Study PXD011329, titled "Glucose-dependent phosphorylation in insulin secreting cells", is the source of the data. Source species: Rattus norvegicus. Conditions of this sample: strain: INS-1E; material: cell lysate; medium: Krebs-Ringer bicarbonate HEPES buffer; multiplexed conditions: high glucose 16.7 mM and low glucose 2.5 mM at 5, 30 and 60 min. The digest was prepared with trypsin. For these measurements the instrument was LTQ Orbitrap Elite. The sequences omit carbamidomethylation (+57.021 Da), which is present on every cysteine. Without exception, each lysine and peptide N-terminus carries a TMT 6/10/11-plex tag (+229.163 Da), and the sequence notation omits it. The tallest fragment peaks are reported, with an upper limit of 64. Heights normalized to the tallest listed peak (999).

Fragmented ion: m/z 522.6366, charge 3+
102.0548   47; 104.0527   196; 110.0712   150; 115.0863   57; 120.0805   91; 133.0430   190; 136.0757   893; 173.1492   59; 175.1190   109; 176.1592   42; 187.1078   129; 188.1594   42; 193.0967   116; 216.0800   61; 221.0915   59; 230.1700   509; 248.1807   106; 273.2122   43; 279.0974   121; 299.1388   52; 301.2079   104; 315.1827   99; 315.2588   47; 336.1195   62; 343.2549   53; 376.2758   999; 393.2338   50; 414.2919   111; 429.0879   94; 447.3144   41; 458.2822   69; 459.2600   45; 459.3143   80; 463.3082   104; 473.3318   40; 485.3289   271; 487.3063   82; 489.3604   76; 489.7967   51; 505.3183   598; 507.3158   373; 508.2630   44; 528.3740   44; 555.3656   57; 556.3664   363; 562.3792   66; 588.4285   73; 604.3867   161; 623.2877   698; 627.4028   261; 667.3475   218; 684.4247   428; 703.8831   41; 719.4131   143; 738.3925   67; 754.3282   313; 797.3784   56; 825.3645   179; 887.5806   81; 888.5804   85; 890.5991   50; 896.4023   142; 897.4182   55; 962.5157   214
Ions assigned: 376.2758 [y1 +K], 505.3183 [y2 +E], 604.3867 [y3 +V], 719.4131 [y4 +D], 301.2079 [b1 +A], 414.2919 [b2 +L], 485.3289 [b3 +A], 556.3664 [b4 +A], 627.4028 [b5 +A], 684.4247 [b6 +G], 962.5157 [b8 +YD], 487.3063 [y2-H2O], 273.2122 [a1], 528.3740 [a4], 193.0967 [int GY-CO], 221.0915 [int GY], 279.0974 [int YD], 336.1195 [int GYD], 102.0548 [immonium E], 136.0757 [immonium Y], 230.1700 [whole tag]
Peptide: ALAAAGYDVEK, 99%
Calculated mass: 1564.8867 Da | Intensity explained: 54% | Bonds covered: 10 of 10 | Precursor neutral mass: 1564.888 Da